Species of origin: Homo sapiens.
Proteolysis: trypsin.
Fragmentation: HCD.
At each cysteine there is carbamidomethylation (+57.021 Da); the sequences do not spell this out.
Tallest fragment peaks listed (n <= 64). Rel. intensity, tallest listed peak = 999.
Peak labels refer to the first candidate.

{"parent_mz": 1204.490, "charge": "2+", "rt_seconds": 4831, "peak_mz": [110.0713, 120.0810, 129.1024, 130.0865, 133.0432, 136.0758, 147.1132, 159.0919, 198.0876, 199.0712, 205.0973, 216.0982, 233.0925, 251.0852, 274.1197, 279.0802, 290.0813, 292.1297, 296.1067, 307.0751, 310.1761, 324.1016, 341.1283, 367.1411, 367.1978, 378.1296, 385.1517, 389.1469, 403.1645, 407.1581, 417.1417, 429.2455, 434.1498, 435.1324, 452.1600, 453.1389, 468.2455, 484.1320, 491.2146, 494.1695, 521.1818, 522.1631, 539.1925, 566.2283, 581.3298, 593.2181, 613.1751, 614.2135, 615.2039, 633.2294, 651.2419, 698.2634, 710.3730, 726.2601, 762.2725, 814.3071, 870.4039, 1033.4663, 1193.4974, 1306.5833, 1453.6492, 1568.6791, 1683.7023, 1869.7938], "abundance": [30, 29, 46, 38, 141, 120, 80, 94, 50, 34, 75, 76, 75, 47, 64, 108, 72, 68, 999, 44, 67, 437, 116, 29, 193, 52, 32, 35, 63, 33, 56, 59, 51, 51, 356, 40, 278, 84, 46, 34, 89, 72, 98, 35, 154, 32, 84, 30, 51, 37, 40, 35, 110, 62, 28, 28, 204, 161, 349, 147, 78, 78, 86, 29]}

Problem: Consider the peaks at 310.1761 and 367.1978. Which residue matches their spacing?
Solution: With a residue mass of 57.0215, glycine (G) matches the gap of 57.0217.

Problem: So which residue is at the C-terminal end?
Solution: Residue: lysine (K).

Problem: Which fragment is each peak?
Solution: 296.1067 is a2, 324.1016 is b2, 452.1600 is b3, 1193.4974 is y9, 468.2455 is y4, 870.4039 is y7, 367.1978 is y3, 1033.4663 is y8, 581.3298 is y5, 1306.5833 is y10, 133.0432 is a1, 136.0758 is imm(Y), 710.3730 is y6, 539.1925 is b4, 159.0919 is imm(W), 521.1818 is b4-H2O, 1683.7023 is y13, 613.1751 is internal-CYCE, 484.1320 is internal-CYC, 147.1132 is y1, 1453.6492 is y11, 1568.6791 is y12, 216.0982 is internal-QS, 522.1631 is b4-NH3, 290.0813 is internal-CE, 292.1297 is internal-YQ, 310.1761 is y2, 274.1197 is internal-SW, 403.1645 is internal-CEL, 417.1417 is internal-WDD, 378.1296 is internal-DDF, 435.1324 is b3-NH3, 434.1498 is b3-H2O, 198.0876 is internal-QS-H2O, 491.2146 is internal-DDFI, 129.1024 is y1-H2O, 130.0865 is y1-NH3, 389.1469 is internal-SWD, 566.2283 is internal-YCEL, 385.1517 is internal-CEL-H2O, 1869.7938 is y14, 120.0810 is imm(F)

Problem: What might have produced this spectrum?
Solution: CYQSWDDFICYCELTGYK
Match probability: 99%
Alternatives: n/a

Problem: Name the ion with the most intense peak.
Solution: The annotation at m/z 296.1067 is a2, which stands for the first 2 residues (CY), charge 1+, minus CO.

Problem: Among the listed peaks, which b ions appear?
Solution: b2, b3 and b4.

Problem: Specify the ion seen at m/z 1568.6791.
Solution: You are looking at y12 at m/z 1568.6791, which corresponds to the last 12 residues (DFICYCELTGYK), charge 1+.

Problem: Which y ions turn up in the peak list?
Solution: y1, y2, y3, y4, y5, y6, y7, y8, y9, y10, y11, y12, y13 and y14.